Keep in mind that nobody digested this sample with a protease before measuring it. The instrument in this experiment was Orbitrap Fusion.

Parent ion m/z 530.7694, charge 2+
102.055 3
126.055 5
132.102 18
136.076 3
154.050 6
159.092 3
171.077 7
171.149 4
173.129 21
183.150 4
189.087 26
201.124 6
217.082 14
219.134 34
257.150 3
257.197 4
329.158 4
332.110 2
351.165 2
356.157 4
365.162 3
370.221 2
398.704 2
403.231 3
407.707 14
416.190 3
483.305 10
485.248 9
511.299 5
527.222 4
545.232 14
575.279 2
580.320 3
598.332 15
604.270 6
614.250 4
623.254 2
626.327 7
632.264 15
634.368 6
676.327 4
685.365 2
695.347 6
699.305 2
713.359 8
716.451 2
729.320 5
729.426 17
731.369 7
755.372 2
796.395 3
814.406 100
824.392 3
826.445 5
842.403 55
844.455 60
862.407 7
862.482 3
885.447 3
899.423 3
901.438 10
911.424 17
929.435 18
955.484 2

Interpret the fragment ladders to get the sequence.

The precursor appears at m/z 530.7694 with charge 2+; its neutral mass is 1059.524 Da.

Take water plus a proton (19.018) as the start and read the y series from the C-terminus:
y1 132.102: +113.084 = L/I
y2 219.134: +87.032 = S
y(n) 729.426: +510.292 = a gap that this step does not resolve
y(n) 844.455: +115.029 = D
What is left from the last y ion to MH+: 216.08 = maybe C + L/I, or D + T, or E + S; order not shown

b fragments, read from the N-terminus, starting with one proton (1.007):
b2 217.082: +216.075 = maybe C + L/I, or D + T, or E + S; order not shown
b3 332.110: +115.028 = D
b5 545.232: +213.122 = maybe G + R, or N + V; order not shown
b6 632.264: +87.032 = S
b7 729.320: +97.056 = P
b8 842.403: +113.083 = L/I
b9 929.435: +87.032 = S
Subtracting water and the last b ion from MH+: 113.09 = L/I

Sequence with mass gaps: (216.075 Da)D(213.122 Da)SPLSL. Leu and Ile weigh the same, so both are written L.

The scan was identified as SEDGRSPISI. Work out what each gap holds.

SE accounts for the 216.075 gap (calc. 216.075).
GR accounts for the 213.122 gap (calc. 213.123).
Calculated mass 1059.520 Da; observed 1059.524 Da.

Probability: 0.99
Interpreted peaks: E immonium at 102.055, y1 at 132.102, a2 at 189.087, y2-H2O at 201.124, b2 at 217.082, y2 at 219.134, internal-DGR at 329.158, b3 at 332.110, b7-H2O++ at 356.157, b7++ at 365.162, internal-DGRS at 416.190, b5-H2O at 527.222, b5 at 545.232, a6 at 604.270, b6-H2O at 614.250, b6 at 632.264, b7 at 729.320, y7 at 729.426, a8 at 814.406, b8-H2O at 824.392, y8-H2O at 826.445, b8 at 842.403, y8 at 844.455, a9 at 901.438, b9-H2O at 911.424, b9 at 929.435, y9-H2O at 955.484